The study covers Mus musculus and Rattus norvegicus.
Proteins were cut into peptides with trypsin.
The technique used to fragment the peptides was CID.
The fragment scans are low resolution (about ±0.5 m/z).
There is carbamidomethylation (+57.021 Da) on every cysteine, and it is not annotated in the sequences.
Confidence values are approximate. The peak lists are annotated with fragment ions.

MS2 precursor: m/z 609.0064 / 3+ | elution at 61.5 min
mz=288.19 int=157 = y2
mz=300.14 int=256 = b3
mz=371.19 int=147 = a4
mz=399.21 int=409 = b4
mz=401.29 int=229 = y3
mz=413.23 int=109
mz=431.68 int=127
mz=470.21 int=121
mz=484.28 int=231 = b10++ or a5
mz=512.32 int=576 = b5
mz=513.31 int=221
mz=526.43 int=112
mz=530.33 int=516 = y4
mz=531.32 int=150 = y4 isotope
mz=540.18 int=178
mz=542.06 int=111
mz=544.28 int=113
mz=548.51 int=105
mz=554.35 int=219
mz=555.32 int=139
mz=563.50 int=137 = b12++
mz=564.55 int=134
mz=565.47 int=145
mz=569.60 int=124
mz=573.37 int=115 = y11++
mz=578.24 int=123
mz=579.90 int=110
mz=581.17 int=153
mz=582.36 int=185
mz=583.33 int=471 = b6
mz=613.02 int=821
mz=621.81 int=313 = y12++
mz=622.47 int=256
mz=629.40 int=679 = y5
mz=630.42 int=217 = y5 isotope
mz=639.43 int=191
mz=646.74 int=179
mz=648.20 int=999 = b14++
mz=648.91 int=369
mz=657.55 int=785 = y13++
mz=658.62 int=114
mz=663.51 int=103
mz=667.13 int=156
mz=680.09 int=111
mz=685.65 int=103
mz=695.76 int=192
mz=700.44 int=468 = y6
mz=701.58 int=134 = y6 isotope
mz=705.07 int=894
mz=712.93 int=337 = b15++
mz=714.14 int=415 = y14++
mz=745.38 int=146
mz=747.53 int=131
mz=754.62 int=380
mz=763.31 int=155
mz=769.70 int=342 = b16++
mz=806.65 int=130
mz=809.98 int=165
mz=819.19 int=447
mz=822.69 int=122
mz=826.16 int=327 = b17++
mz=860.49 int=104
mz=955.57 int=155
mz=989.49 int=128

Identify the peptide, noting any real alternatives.
VAEVIAPTADGTAVELIR
Est. probability: 0.99

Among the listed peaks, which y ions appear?
y2, y3, y4, y5, y6, y11, y12, y13 and y14.

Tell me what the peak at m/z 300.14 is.
The annotation at m/z 300.14 is b3, which stands for the first 3 residues (VAE), charge 1+.

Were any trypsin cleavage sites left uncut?
No.